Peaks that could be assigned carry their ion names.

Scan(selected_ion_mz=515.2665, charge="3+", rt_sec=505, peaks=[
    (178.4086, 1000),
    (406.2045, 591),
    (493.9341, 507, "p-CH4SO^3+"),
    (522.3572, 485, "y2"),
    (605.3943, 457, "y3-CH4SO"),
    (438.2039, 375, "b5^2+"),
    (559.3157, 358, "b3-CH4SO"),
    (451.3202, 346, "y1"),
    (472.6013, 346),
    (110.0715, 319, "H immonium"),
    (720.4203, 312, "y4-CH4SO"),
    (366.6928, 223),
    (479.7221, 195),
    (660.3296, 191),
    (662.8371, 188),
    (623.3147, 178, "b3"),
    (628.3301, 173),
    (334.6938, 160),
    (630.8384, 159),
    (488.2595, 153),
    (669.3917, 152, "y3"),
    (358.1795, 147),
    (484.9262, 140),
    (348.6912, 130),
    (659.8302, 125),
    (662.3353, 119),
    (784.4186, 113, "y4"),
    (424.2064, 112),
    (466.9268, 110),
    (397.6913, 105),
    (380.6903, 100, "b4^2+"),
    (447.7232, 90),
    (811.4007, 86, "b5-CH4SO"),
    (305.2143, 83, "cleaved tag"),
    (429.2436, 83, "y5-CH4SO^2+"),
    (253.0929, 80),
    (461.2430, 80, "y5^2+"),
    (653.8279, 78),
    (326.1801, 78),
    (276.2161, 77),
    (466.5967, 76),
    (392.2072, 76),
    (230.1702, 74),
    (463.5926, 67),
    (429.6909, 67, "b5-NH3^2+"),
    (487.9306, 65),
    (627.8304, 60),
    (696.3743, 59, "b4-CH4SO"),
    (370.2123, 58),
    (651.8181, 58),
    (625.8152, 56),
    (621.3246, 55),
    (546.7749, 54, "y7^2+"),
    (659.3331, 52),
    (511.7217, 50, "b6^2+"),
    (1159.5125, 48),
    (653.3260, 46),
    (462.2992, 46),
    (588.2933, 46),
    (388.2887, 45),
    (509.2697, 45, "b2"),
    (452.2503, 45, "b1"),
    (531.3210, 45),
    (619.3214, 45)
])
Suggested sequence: (+304.21)-M(+15.99)GNHDM(+15.99)AK(+304.21), very high
Calculated monoisotopic mass: 1542.7780 Da | Error: -0.2 ppm | Explained intensity: 43% | Organism: Homo sapiens | Neutral mass: 1542.778 Da

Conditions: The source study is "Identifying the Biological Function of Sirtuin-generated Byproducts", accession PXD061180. Sample origin: Homo sapiens. Conditions of this sample: strain: HCT116; material: cell lysate; extract: soluble fraction after 48-58 °C heat gradient; multiplexed treatments: water control, O-acetyl-ADP-ribose, ADP-ribose, nicotinamide, NAD, AMP (1 mM each). Enzyme used for proteolysis: trypsin. Note that the data were acquired on Orbitrap Fusion Lumos with HCD fragmentation.